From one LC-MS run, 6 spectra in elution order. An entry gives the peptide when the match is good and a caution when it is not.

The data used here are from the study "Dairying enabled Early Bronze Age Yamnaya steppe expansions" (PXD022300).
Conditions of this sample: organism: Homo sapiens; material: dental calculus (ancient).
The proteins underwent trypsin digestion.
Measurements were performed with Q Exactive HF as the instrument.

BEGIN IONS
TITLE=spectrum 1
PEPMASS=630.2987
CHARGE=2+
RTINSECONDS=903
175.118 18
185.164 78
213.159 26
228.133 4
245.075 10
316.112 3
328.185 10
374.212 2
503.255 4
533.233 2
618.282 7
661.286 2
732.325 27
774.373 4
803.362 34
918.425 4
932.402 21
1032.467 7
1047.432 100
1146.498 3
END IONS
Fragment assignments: y1+ +R 175.118, y3+ +AQ 374.212, y4+ +E 503.255, y5+ +N[+0.9840] 618.282, y6+ +N 732.325, y7+ +A 803.362, y8+ +E 932.402, y9+ +D 1047.432, y10+ +V 1146.498, b2+ +LV 213.159, b3+ +D 328.185, a2+ 185.164, DE internal 245.075, DEA internal 316.112
Interpretation: LVDEANN[+0.9840]EAQR, 98%
Theoretical neutral mass: 1258.5790 Da

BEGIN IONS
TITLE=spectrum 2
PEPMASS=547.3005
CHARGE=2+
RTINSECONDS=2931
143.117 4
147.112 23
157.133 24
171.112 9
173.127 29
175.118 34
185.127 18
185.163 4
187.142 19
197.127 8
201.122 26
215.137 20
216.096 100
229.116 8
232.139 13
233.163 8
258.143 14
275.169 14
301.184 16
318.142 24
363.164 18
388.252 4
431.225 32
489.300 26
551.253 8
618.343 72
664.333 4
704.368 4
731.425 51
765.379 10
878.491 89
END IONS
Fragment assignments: y1+ +K 147.112, y2+ +Q 275.169, y3+ +L 388.252, y4+ +T 489.300, y5+ +Q[+0.9840] 618.343, y6+ +L 731.425, y7+ +F 878.491, b2+ +TN 216.096, b3+ +F 363.164, y2-NH3+ 258.143, TL-CO internal 187.142, TL-H2O internal 197.127, TL internal 215.137
Interpretation: TNFLQ[+0.9840]TLQK, 99%
Theoretical neutral mass: 1092.5815 Da

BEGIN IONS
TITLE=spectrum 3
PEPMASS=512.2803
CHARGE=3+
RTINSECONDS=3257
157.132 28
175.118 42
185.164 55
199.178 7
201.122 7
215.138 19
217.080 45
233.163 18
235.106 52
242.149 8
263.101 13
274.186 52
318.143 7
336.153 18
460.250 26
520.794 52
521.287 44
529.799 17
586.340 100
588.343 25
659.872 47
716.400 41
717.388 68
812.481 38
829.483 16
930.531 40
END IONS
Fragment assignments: y1+ +R 175.118, y2+ +V 274.186, y4+ +GQ[+0.9840] 460.250, y5+ +K 588.343, y6+ +Q 716.400, y7+ +L 829.483, y8+ +T 930.531, y9++ +Q 529.799, y10++ +L 586.340, y11++ +F 659.872, y12++ +N[+0.9840] 717.388, b2+ +TN[+0.9840] 217.080, y9-H2O++ 520.794, y9-NH3++ 521.287, a3+ 336.153, TL internal 215.138, N[+0.9840]F-CO internal 235.106, LQ internal 242.149, N[+0.9840]F internal 263.101
Interpretation: TN[+0.9840]FLQTLQKGQ[+0.9840]VR, 99%
Theoretical neutral mass: 1533.8151 Da

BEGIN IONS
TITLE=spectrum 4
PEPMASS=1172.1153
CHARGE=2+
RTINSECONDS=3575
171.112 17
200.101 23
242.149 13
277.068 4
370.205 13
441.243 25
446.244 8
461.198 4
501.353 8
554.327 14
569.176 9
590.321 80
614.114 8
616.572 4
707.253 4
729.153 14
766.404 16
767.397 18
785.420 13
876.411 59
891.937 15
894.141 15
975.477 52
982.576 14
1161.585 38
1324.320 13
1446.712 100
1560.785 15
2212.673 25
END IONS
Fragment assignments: y6+ 590.321, y10+ 876.411, y11+ +V 975.477, y13+ +SV 1161.585, y16+ +N[+0.9840]GI 1446.712, b2+ +AV 171.112, b3+ +A 242.149, b4+ +Q 370.205, b5+ +A 441.243, b6+ +L 554.327, b8-H2O+ 766.404, b8-NH3+ 767.397, AQ internal 200.101
Interpretation: AVAQALTEIN[+0.9840]GISVVGGGDSASAVR, 90%
Theoretical neutral mass: 2342.2078 Da

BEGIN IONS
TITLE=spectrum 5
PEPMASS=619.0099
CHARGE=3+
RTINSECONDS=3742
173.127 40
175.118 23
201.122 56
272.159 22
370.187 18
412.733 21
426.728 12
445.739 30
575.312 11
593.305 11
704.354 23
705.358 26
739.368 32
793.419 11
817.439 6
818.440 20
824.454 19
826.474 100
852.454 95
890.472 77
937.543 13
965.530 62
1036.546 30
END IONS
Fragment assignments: y1+ +R 175.118, y5+ 593.305, y7+ +SL 793.419, y8+ +P 890.472, y8++ 445.739, b6+ 739.368, b6++ 370.187, b7+ +L 852.454, b7++ 426.728, b8+ +I 965.530, b10++ +PS 575.312, y8-CH4SO+ 826.474, a2+ 201.122, a7+ 824.454, a8+ 937.543, LSA internal 272.159
Interpretation: IN[+0.9840]RPEQLIPSLLSAM[+15.9949]R, 50% / INRPEQ[+0.9840]LIPSLLSAM[+15.9949]R, 35%

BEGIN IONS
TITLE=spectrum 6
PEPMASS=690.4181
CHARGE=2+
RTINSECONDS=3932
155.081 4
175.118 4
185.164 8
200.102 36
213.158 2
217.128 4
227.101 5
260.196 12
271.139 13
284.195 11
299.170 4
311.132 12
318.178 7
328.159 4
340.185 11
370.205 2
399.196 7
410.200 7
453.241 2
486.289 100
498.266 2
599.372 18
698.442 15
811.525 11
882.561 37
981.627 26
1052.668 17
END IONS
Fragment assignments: y2+ +LK 260.196, y4+ +PE 486.289, y5+ +I 599.372, y6+ +V 698.442, y7+ +L 811.525, y8+ +A 882.561, y9+ +V 981.627, y10+ +A 1052.668, b3+ +GAA 200.102, b4+ +Q 328.159, b5+ +A 399.196, b6+ +V 498.266, b4-NH3+ 311.132, LV-CO internal 185.164, LV internal 213.158, PE internal 227.101, AAQ internal 271.139, VAL internal 284.195, QAV internal 299.170, IPE internal 340.185, AQAV internal 370.205
Interpretation: GAAQAVALVIPELK, 50% / GAAQAVALVLPELK, 50%